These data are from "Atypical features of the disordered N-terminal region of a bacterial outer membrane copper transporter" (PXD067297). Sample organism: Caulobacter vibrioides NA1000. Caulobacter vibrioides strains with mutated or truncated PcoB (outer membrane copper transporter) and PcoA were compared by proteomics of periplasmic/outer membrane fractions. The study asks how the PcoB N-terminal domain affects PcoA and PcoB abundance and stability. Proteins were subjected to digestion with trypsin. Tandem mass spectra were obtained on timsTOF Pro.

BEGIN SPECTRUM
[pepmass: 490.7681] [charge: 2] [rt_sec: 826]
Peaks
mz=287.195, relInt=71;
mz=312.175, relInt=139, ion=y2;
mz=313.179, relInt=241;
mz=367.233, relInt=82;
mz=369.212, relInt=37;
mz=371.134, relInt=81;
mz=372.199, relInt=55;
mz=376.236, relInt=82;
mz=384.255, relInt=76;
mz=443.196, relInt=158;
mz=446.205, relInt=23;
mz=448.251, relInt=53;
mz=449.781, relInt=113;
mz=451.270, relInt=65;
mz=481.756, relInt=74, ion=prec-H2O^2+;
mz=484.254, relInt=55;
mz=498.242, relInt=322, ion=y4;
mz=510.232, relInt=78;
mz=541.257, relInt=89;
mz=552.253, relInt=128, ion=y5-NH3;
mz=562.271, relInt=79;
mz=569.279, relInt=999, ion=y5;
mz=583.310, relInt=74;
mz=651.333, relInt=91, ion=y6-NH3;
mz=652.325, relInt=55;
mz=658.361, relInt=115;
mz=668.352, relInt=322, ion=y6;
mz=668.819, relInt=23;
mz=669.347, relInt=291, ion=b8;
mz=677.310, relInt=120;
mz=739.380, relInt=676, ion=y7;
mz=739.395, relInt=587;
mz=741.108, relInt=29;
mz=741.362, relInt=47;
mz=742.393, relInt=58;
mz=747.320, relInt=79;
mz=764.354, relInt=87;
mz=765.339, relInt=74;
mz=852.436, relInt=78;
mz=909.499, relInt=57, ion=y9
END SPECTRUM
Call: AGLAVAGEHR
Match probability: 0.99
Also possible: none in contention
Modifications: none
Elemental formula: C41H69N15O13
Calculated monoisotopic mass: 979.5199 Da
Precursor error: +1.8 ppm
Matched intensity: 52%
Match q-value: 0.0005
Taxon: Caulobacter vibrioides
Observed mass: 979.522 Da
Stretches of unproven order: G2-L3, G7-E8, H9-R10